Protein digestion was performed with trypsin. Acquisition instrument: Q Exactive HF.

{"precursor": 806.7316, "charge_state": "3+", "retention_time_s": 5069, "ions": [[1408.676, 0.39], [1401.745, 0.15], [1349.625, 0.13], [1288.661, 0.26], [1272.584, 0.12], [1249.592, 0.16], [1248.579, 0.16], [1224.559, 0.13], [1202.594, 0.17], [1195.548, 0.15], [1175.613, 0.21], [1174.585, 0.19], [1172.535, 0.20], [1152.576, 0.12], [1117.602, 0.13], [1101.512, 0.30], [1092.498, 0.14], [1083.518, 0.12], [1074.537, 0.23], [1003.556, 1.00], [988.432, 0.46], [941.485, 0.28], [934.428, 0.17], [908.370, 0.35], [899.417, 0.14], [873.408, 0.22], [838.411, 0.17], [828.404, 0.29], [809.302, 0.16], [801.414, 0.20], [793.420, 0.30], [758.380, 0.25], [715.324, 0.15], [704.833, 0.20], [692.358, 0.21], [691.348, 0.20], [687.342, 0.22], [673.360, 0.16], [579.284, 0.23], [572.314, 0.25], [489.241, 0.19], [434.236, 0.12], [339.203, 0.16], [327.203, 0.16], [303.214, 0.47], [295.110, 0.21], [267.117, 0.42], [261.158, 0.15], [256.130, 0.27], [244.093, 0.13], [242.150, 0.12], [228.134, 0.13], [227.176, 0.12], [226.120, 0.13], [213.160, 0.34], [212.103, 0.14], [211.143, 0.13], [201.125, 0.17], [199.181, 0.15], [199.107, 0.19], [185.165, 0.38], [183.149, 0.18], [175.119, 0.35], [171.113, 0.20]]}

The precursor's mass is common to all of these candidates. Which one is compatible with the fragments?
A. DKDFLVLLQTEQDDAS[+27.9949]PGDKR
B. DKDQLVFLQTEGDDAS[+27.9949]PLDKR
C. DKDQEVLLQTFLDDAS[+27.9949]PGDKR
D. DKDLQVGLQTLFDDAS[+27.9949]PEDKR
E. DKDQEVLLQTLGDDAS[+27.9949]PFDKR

Option C. Looking at matched b and y ions, we get 7 for A, 3 for B, 13 for C, 2 for D and 7 for E.

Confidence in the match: strong, 90%
Fragment annotation: y1 = 175.12; b2-H2O = 226.12; y2 = 303.21; y5 = 572.31; y6 = 687.34; b6 = 715.32; y7 = 758.38; b7 = 828.40; y8 = 873.41; b8 = 941.49; y9 = 988.43; y10-H2O = 1083.52; y10 = 1101.51; b10-H2O = 1152.58; y11 = 1248.58; y11 iso1 = 1249.59; y12 = 1349.63